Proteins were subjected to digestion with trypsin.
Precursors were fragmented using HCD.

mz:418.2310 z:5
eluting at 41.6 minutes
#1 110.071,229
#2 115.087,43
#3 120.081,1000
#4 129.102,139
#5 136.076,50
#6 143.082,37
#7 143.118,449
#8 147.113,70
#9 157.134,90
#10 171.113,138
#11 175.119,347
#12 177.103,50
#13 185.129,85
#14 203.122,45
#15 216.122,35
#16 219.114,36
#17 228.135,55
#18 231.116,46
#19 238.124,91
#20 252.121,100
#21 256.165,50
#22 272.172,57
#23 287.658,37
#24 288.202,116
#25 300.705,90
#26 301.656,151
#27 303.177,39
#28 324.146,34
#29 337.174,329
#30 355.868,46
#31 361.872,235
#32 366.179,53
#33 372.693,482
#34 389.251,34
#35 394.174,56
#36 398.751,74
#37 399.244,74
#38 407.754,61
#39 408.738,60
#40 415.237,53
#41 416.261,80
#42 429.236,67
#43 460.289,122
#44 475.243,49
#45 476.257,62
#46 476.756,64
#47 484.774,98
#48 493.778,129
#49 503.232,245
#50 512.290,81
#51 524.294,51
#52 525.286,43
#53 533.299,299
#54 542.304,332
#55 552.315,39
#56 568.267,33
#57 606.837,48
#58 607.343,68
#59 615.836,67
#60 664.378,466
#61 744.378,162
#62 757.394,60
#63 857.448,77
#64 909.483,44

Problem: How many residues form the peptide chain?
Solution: Its length is 18 residues.

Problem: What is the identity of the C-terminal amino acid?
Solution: R = arginine.

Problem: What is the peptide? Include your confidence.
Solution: HLDHVAALFPGDVDRLRR [0.99]

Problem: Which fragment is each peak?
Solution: imm(F) 120.081 | b7^2 372.693 | y1 175.119 | y9^2 542.304 | b6^2 337.174 | y9-18^2 533.299 | b4 503.232 | y9^3 361.872 | imm(H) 110.071 | b7 744.378 | b5^2 301.656 | y8^2 493.778 | b4^2 252.121 | y8-18^2 484.774 | y4^2 300.705 | internal AL-28 157.134 | internal AL 185.129 | y6-17^2 399.244 | y6-18^2 398.751 | y10-18^2 M+1 607.343 | y10^2 615.836 | b8^2 429.236 | y6^2 407.754 | y6^3 272.172 | b3 366.179 | internal AAL 256.165 | a4 475.243 | y10-18^2 606.837 | internal AA-28 115.087 | internal AA 143.082
Looks chimeric with: GIGFAITR (2+), giving b2 171.113 | b3 228.135 | y3 389.251 | y4 460.289 | y6 664.378